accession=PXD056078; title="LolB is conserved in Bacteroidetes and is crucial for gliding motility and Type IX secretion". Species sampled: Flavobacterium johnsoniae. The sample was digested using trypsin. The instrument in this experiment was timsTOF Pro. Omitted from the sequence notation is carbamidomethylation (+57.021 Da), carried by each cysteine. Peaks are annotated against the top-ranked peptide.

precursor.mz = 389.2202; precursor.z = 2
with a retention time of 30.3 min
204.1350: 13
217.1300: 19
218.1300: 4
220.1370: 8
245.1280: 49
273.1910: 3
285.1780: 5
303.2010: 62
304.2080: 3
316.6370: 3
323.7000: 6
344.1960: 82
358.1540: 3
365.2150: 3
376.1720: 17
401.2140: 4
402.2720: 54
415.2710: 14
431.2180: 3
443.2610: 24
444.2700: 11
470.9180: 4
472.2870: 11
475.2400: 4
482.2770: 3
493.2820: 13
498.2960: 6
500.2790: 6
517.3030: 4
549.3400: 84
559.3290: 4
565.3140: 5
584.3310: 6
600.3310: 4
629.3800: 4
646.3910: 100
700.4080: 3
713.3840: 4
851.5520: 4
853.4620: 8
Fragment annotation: y(2) +GK at 204.1350; y(3) +V at 303.2010; y(4) +V at 402.2720; y(5) +F at 549.3400; y(6) +P at 646.3910; y(6)^2 at 323.7000; b(3) +MPF at 376.1720; b(4) +V at 475.2400; b(3)-18 at 358.1540; internal PF at 245.1280; internal PFV at 344.1960
Possible identities:
1. MPFVVGK (99%)
PTMs: none
Formula: C37H60N8O8S
Explained intensity: 72%
Backbone bonds with an ion: 5 of 6
Observed mass: 776.426 Da
Order not fixed by the main ion series: G6-K7